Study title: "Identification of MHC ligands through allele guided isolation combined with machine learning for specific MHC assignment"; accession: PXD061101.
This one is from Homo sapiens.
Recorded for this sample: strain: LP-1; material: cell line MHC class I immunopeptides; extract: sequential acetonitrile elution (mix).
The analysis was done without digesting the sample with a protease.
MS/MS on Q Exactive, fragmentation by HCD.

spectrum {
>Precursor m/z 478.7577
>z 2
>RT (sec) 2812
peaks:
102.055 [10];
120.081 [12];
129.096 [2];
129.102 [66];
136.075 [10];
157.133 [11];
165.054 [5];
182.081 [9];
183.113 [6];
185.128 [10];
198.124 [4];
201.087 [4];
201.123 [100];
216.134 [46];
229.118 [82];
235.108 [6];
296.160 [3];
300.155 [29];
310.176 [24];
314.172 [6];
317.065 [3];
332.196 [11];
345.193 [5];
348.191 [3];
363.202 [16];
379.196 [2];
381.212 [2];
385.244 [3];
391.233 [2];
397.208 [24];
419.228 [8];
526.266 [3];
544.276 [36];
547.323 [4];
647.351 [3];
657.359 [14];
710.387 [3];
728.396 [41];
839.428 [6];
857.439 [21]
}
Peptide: VEAIFSKY (0.99)
Mods: none; Mass error: -0.7 ppm; Share of listed intensity explained: 85%; Backbone bonds with an ion: 7 of 7; Observed mass: 955.501 Da; Order not shown by the fragments: none
Assignments: Imm-E 102.06, Imm-F 120.08, Imm-Y 136.08, int(AI-CO) 157.13, y1 182.08, int(AI) 185.13, int(SK-H2O) 198.12, int(EA) 201.09, a2 201.12, int(SK) 216.13, b2 229.12, int(FS) 235.11, int(EAI-H2O) 296.16, b3 300.16, y2 310.18, int(EAI) 314.17, int(AIF) 332.20, int(FSK-H2O) 345.19, int(IFS) 348.19, int(FSK) 363.20, y3-H2O 379.20, y3 397.21, int(AIFS) 419.23, y4-H2O 526.27, y4 544.28, y5 657.36, y6-H2O 710.39, y6 728.40, y7-H2O 839.43, y7 857.44